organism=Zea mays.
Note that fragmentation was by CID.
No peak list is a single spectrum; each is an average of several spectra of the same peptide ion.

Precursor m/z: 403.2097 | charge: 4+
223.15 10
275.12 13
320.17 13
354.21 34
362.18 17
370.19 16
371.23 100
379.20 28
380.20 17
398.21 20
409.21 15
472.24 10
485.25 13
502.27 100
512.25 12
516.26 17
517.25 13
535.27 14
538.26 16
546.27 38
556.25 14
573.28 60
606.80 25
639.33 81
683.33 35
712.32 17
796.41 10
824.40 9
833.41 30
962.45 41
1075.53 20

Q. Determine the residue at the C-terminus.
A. Arginine, symbol R.

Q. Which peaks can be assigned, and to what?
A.
275.12 → internal HH
320.17 → y5 2+
354.21 → y3-NH3
371.23 → y3
380.20 → b3-H2O
398.21 → b3
485.25 → y4-NH3
502.27 → y4
517.25 → internal HHLE
535.27 → b4
538.26 → y9 2+
606.80 → y10 2+
639.33 → y5
833.41 → y7
962.45 → y8
1075.53 → y9

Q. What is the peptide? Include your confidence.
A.
* FLHHLEGHHMPVR (prob. 99%)

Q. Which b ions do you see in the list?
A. b3 and b4.